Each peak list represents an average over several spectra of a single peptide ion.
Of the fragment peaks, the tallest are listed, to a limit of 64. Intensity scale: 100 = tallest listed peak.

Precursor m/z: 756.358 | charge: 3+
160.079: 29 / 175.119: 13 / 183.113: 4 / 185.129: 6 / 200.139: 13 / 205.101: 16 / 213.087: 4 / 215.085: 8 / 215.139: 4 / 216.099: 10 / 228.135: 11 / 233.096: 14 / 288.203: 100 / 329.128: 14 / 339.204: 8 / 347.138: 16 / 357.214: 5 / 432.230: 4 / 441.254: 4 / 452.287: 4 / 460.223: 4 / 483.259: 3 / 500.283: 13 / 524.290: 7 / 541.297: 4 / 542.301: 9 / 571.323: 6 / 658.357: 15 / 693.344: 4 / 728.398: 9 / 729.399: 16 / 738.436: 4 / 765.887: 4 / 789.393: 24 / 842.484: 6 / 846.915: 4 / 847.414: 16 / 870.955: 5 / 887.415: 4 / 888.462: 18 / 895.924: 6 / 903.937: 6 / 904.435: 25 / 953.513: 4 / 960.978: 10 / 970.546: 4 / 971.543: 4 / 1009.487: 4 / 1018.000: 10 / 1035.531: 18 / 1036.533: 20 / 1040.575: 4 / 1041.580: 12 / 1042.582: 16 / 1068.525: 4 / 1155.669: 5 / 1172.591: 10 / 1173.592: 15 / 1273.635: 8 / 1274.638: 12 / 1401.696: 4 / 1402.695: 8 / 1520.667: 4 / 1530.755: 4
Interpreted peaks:
y1 +R 175.12
y2 +I 288.20
y4 +PD 500.28
y5 +A 571.32
y6 +S 658.36
y7 +M 789.39
y8 +V 888.46
y9 +F 1035.53
y10 +H 1172.59
y11 +T 1273.64
y12 +Q 1401.70
y14++ +YQ 846.92
y15++ +N(deam) 904.44
y16++ +L 960.98
y17++ +N 1018.00
y18++ +T 1068.53
b2 +MT 233.10
b3 +N 347.14
b4 +L 460.22
y4-NH3 483.26
y17-NH3++ 1009.49
b2-H2O 215.09
b3-H2O 329.13
a2 205.10
a4 432.23
internal NL-CO 200.14
internal PD 213.09
internal TN 216.10
internal NL 228.14
y9 iso1 1036.53
y11 iso1 1274.64
Match: MTNLN(deam)YQQTHFVMSAPDIR, very strong
Elemental formula: C98H151N27O31S2
Matched intensity: 64%
Backbone bonds with an ion: 16 of 18
Source protein: Probable GTP-binding protein EngB (engB, P0A6P7)
Organism: Escherichia coli

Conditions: Source species: Escherichia coli. The peptide ions were fragmented by HCD.